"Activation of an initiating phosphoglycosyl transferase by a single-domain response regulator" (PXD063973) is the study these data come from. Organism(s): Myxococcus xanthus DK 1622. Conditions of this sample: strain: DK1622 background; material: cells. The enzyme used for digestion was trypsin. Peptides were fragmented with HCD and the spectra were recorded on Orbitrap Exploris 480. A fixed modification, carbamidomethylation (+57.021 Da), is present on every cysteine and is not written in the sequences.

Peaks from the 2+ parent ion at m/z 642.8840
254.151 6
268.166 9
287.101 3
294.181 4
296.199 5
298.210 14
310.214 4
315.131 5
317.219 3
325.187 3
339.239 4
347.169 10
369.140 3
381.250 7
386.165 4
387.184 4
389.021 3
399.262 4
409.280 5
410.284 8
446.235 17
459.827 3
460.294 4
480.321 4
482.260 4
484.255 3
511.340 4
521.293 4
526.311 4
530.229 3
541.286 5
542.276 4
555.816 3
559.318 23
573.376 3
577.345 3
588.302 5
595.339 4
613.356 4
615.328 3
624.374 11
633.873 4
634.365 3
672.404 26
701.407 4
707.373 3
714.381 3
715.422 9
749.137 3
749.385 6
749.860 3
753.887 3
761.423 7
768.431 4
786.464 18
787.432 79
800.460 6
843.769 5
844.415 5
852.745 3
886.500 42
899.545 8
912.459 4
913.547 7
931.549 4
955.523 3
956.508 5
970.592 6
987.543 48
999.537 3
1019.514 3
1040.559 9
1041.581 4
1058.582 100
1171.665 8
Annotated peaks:
347.169	y(3) +DGR
446.235	y(4) +V
559.318	y(5) +L
672.404	y(6) +L
787.432	y(7) +D
886.500	y(8) +V
987.543	y(9) +T
1058.582	y(10) +A
1171.665	y(11) +L
298.210	b(3) +LLA
399.262	b(4) +T
613.356	b(6) +VD
381.250	b(4)-H2O
480.321	b(5)-H2O
595.339	b(6)-H2O
633.873	parent-H2O++
634.365	parent-NH3++
Sequence: LLATVDLLVDGR (strong)
Formula: C57H101N15O18
Calculated mass: 1283.7449 Da
Precursor mass error: +6.6 ppm
Matched intensity: 59%
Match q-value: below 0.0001
Protein match: Radical SAM domain protein (MXAN_2901, Q1D8B1)
Stretches of unproven order: D10-R12